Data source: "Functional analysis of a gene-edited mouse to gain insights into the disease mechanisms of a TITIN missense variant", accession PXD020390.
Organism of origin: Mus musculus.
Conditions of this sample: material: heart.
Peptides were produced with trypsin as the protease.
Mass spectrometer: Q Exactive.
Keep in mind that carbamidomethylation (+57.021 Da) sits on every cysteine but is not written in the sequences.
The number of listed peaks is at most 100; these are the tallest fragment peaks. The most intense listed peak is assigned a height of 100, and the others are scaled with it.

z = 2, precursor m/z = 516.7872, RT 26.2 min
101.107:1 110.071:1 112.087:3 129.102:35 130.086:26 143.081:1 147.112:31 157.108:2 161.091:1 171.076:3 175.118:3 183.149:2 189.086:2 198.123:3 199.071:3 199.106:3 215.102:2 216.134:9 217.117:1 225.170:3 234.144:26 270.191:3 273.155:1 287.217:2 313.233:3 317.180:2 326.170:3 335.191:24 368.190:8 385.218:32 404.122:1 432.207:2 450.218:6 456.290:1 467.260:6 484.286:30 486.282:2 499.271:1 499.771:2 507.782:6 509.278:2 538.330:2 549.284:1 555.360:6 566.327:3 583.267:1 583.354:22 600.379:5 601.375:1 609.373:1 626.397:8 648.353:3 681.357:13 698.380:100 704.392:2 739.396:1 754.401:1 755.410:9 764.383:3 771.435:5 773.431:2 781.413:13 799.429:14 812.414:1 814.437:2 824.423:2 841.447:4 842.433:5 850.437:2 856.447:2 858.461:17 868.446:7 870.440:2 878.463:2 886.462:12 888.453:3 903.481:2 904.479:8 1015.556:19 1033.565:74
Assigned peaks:
ion	m/z
y1	147.112
y2	234.144
y3	335.191
y4	450.218
y5	549.284
y6	648.353
b2	270.191
b3	385.218
b4	484.286
b5	583.354
b6	698.380
b7	799.429
b8	886.462
y1-H2O	129.102
y1-NH3	130.086
y2-H2O	216.134
y2-NH3	217.117
y3-H2O	317.180
y4-H2O	432.207
y8-H2O	858.461
b3-NH3	368.190
b4-NH3	467.260
b5-NH3	566.327
b6-NH3	681.357
b7-H2O	781.413
b8-H2O	868.446
a4	456.290
a5	555.360
a7	771.435
precursor-H2O^2+	507.782
int TS-CO	161.091
int TS-H2O	171.076
int TS	189.086
int DV	215.102
Imm-K	101.107
Imm-R-NH3	112.087
Candidate: RLDVVDTSK (high)
Chemical formula: C43H77N13O16
Share of listed intensity explained: 70%
Bond coverage: 7 of 8
Protein's organism: Mus musculus
Order not shown by the fragments: R1-L2